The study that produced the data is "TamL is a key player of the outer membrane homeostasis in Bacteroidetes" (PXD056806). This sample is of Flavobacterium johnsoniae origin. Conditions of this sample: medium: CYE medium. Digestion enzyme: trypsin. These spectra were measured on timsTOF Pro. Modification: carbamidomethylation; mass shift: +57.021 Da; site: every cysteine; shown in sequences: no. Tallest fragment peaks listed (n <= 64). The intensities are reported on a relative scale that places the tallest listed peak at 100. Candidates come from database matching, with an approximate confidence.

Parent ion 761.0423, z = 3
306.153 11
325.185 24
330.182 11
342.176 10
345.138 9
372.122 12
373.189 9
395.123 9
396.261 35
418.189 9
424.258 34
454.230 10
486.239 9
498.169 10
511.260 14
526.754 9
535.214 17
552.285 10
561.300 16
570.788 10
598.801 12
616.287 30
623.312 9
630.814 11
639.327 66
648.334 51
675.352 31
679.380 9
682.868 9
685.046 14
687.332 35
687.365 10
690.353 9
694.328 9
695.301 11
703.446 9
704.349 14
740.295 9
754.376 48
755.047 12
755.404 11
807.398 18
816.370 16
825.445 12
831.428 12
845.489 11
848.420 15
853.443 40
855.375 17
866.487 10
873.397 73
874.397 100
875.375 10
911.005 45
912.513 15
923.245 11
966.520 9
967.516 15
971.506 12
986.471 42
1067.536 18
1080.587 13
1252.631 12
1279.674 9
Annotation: y4 at 616.287 | y5 at 687.332 | y6 at 816.370 | y7 at 873.397 | y8 at 986.471 | b4 at 325.185 | b5 at 424.258 | b8 at 754.376 | b9 at 853.443 | b10 at 966.520 | b11 at 1080.587 | y7-H2O at 855.375 | a5 at 396.261 | a9 at 825.445 | precursor-H2O 3+ at 755.047 | internal-LNN at 342.176
Peptide candidates:
1) VGPAVSQDVLNNTIGEAYFMR | very likely
Calculated mass: 2280.1209 Da
Precursor mass error: -6.9 ppm
Matched intensity: 36%
From protein: Starch-binding associating with outer membrane (SAMN05444388_102528, A0A1M5JHB5)
Position in protein: 127-147
Species: Flavobacterium johnsoniae